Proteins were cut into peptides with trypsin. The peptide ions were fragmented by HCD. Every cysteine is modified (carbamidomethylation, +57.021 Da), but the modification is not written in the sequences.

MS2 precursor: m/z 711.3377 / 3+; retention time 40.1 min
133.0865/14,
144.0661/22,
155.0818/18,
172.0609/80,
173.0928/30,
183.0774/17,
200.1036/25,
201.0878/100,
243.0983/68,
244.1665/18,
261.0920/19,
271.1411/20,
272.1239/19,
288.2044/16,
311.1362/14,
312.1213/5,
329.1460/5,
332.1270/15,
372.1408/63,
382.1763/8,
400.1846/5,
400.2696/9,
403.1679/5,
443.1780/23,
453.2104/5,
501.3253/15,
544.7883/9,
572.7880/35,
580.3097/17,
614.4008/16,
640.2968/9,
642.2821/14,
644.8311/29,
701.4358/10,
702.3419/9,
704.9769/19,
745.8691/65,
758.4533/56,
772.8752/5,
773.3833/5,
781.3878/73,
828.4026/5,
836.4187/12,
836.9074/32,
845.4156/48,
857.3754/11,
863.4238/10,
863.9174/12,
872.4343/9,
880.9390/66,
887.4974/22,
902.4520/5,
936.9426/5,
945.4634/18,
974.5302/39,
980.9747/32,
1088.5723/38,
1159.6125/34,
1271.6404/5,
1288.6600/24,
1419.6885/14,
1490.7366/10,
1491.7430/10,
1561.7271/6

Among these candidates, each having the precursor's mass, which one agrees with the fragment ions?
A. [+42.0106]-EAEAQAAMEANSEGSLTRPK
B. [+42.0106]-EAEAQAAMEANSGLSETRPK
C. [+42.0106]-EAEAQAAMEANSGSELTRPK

A; [+42.0106]-EAEAQAAMEANSEGSLTRPK. Totals of matched b and y ions: 26 for A, 23 for B and 24 for C.

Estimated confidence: confident, 99%
Peak assignments:
- 244.1665: y2
- 400.2696: y3
- 614.4008: y5
- 701.4358: y6
- 758.4533: y7
- 887.4974: y8
- 974.5302: y9
- 1088.5723: y10
- 544.7883: y10++
- 1159.6125: y11
- 580.3097: y11++
- 1288.6600: y12
- 644.8311: y12++
- 1419.6885: y13
- 1490.7366: y14
- 745.8691: y14++
- 781.3878: y15++
- 845.4156: y16++
- 880.9390: y17++
- 945.4634: y18++
- 980.9747: y19++
- 172.0609: b1
- 243.0983: b2
- 372.1408: b3
- 443.1780: b4
- 642.2821: b6
- 1271.6404: y12-NH3
- 772.8752: y15-NH3++
- 836.4187: y16-H2O++
- 836.9074: y16-NH3++
- 936.9426: y18-NH3++
- 144.0661: a1
- 173.0928: int. AE-CO
- 183.0774: int. AE-H2O
- 200.1036: int. AQ
- 201.0878: int. AE
- 261.0920: int. ME
- 271.1411: int. AQA
- 272.1239: int. AEA
- 311.1362: int. EAQ-H2O
- 329.1460: int. EAQ
- 332.1270: int. AME
- 400.1846: int. AEAQ
- 403.1679: int. AAME
- 773.3833: y15-NH3++ M+1
- 1491.7430: y14 M+1